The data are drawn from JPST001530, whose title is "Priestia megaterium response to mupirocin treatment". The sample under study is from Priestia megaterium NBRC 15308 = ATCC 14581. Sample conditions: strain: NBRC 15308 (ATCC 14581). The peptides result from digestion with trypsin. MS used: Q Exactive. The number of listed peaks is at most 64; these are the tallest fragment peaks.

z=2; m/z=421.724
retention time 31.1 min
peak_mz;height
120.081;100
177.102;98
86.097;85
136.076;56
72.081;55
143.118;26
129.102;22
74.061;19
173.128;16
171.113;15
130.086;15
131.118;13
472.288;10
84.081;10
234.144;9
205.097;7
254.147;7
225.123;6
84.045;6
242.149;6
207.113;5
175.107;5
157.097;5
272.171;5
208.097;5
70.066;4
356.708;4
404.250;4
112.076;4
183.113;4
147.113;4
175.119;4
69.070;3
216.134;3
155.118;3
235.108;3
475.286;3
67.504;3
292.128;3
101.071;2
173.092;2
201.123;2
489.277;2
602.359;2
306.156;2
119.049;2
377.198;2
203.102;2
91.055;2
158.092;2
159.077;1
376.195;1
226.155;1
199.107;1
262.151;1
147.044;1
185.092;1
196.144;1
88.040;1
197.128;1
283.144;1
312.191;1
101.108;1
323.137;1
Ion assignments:
- immonium K-NH3, 84.081
- immonium L/I, 86.097
- immonium K, 101.108
- immonium F, 120.081
- y1-H2O, 129.102
- y1-NH3, 130.086
- immonium Y, 136.076
- internal GI-CO, 143.118
- y1, 147.113
- internal GI, 171.113
- internal IS-CO, 173.128
- a2, 177.102
- internal IS-H2O, 183.113
- internal IS, 201.123
- b2, 205.097
- internal YA-CO, 207.113
- y2-H2O, 216.134
- y2, 234.144
- internal YA, 235.108
- internal AGI, 242.149
- internal YAG, 292.128
- y4, 404.250
- y5, 475.286
Leading candidate: GFYAGISK [very likely]
Theoretical neutral mass: 841.4334 Da; Bond coverage: 5 of 7; Source protein: Polyamine aminopropyltransferase (speE, A0A0B6AWC9); Measured neutral mass: 841.433 Da; Order not shown by the fragments: G1-F2, G5-I6